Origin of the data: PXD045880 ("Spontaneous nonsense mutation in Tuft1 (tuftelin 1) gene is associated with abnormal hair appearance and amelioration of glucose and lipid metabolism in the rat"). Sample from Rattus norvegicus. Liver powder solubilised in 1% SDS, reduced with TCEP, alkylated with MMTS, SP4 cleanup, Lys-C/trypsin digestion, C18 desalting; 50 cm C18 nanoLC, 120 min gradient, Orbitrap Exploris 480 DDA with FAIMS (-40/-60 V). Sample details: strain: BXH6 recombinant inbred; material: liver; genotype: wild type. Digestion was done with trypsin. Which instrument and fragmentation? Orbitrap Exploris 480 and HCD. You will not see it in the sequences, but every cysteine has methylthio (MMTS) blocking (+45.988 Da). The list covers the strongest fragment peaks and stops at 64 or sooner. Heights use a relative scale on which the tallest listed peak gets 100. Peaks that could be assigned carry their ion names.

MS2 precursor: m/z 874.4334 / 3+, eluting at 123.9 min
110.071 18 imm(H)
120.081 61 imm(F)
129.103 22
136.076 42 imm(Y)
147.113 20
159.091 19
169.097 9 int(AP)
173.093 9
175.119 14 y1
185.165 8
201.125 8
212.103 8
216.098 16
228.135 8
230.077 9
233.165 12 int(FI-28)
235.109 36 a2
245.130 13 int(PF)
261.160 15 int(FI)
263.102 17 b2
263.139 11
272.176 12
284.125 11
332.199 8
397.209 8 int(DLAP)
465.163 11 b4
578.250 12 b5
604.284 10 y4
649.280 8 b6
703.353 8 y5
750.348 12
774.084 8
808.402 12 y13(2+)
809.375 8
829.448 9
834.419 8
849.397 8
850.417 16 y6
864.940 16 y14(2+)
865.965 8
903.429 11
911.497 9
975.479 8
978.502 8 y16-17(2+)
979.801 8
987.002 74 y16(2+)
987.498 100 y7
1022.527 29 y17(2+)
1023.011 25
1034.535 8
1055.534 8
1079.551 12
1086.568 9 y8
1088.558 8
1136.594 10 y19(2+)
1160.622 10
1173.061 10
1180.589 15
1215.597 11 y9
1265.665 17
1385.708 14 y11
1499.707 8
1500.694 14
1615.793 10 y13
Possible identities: {"DFSDLAPFITEGLEVHFVEHYR": "99%"}
Mods: none
Formula: C122H173N29O36
Backbone bonds with an ion: 15 of 21
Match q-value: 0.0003
Source protein: Lon protease homolog, mitochondrial (Lonp1, Q924S5)
Location: 909-930
Taxon: Rattus norvegicus
Order not fixed by the main ion series: D1-F2, P7-F8, T10-E11, G12-L13, E19-Y21